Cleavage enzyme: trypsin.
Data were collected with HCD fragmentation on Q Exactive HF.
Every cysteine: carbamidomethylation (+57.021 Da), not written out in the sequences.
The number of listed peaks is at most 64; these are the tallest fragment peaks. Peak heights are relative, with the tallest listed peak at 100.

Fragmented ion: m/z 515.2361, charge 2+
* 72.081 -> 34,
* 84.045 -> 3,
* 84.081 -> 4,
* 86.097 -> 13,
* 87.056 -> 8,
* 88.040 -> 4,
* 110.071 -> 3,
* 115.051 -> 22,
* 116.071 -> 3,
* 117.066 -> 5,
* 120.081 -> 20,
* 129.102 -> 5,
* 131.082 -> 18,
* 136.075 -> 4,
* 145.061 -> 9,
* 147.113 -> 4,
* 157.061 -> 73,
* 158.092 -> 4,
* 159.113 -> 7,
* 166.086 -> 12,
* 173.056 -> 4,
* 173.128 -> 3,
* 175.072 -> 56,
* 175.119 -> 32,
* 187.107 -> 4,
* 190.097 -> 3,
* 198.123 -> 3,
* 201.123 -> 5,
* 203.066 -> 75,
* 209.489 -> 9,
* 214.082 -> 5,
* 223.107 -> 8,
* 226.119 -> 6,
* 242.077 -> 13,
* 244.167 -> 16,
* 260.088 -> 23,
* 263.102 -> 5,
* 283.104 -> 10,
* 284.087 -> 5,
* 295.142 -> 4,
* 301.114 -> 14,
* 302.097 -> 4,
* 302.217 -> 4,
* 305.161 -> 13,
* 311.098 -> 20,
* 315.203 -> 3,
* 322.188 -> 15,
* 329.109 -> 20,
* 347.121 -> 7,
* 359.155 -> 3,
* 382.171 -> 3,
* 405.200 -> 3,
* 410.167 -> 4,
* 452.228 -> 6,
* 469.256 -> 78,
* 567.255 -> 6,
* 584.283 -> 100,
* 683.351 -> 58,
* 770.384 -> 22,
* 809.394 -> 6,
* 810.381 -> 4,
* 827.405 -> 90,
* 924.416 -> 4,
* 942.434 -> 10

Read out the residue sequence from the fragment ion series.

From precursor m/z 515.2361 and charge 2+, the neutral mass comes to 1028.458 Da.

Here is the y series, read from the C-terminus and starting from water plus a proton (19.018):
y1 175.119: +156.101 = R
y2 322.188: +147.069 = F
y3 469.256: +147.068 = F
y4 584.283: +115.027 = D
y5 683.351: +99.068 = V
y6 770.384: +87.033 = S
y7 827.405: +57.021 = G
y8 942.434: +115.029 = D
Subtract the last y ion from the whole peptide (MH+): 87.03 = S

For the b series, read from the N-terminus and start from a proton (1.007):
b2 203.066: +202.059 = possibly A + M, or D + S (order not shown)
b3 260.088: +57.022 = G
b4 347.121: +87.033 = S

The peptide matched here is SDGSVDFFR; its mass is calculated as 1028.456 Da.

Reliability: very strong
Assigned peaks:
72.081,imm. V
88.040,imm. D
117.066,internal GS-CO
120.081,imm. F
145.061,internal GS
158.092,y1-NH3
159.113,internal SV-CO
173.056,internal DG
175.072,a2
175.119,y1
187.107,internal SV
203.066,b2
242.077,b3-H2O
260.088,b3
263.102,internal DF
295.142,internal FF
305.161,y2-NH3
322.188,y2
329.109,b4-H2O
347.121,b4
359.155,internal DGSV
405.200,y7-H2O²⁺
452.228,y3-NH3
469.256,y3
567.255,y4-NH3
584.283,y4
683.351,y5
770.384,y6
809.394,y7-H2O
810.381,y7-NH3
827.405,y7
924.416,y8-H2O
942.434,y8